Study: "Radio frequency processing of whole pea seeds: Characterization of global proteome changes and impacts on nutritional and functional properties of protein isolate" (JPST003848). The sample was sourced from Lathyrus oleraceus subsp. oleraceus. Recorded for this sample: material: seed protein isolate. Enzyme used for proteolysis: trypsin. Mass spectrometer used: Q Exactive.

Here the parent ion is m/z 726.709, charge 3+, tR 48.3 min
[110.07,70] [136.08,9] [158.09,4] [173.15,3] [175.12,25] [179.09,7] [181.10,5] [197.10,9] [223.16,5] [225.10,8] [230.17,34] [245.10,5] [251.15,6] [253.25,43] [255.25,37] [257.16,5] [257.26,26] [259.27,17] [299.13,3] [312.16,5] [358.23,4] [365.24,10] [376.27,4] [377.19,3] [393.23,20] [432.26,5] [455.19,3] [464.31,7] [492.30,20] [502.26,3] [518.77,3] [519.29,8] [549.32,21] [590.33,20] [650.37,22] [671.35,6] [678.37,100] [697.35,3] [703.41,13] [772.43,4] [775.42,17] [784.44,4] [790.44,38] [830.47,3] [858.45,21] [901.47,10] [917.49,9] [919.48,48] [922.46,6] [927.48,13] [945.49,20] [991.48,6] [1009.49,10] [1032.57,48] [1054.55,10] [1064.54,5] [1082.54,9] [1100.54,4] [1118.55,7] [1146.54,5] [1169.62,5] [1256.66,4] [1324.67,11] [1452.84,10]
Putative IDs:
* (tmt)-YVGEPM(ox)SHLESIASSAVR | 0.99
Modified residues: a TMT 6/10/11-plex tag on the N-terminus and oxidation on M6
Elemental formula: C91[13C]4H153N24[15N]O31S
Calculated mass: 2177.0990 Da
Share of listed intensity explained: 75%
Cleavages seen: 15 of 17
Species: Pisum sativum
Measured neutral mass: 2177.105 Da
Order not shown by the fragments: S15-V17
Matched peaks:
[110.07,70](immonium H) [136.08,9](immonium Y) [158.09,4](y1-NH3) [173.15,3](n/a) [175.12,25](y1) [179.09,7](n/a) [181.10,5](n/a) [197.10,9](int SH-CO) [223.16,5](int HL-CO) [225.10,8](int SH) [230.17,34](whole tag) [245.10,5](int PM(ox)) [251.15,6](int HL) [253.25,43](n/a) [255.25,37](n/a) [257.16,5](y2-NH3) [257.26,26](n/a) [259.27,17](n/a) [299.13,3](n/a) [312.16,5](n/a) [358.23,4](n/a) [365.24,10](a1) [376.27,4](n/a) [377.19,3](n/a) [393.23,20](b1) [432.26,5](y4) [455.19,3](n/a) [464.31,7](a2) [492.30,20](b2) [502.26,3](y5-NH3) [518.77,3](n/a) [519.29,8](y5) [549.32,21](b3) [590.33,20](y6) [650.37,22](a4) [671.35,6](n/a) [678.37,100](b4) [697.35,3](n/a) [703.41,13](y7) [772.43,4](y8-H2O) [775.42,17](b5) [784.44,4](n/a) [790.44,38](y8) [830.47,3](n/a) [858.45,21](b6-CH4SO) [901.47,10](y9-H2O) [917.49,9](n/a) [919.48,48](y9) [922.46,6](b6) [927.48,13](n/a) [945.49,20](b7-CH4SO) [991.48,6](b7-H2O) [1009.49,10](b7) [1032.57,48](y10) [1054.55,10](n/a) [1064.54,5](n/a) [1082.54,9](b8-CH4SO) [1100.54,4](n/a) [1118.55,7](a8) [1146.54,5](b8) [1169.62,5](y11) [1256.66,4](y12) [1324.67,11](b10-CH4SO) [1452.84,10](n/a)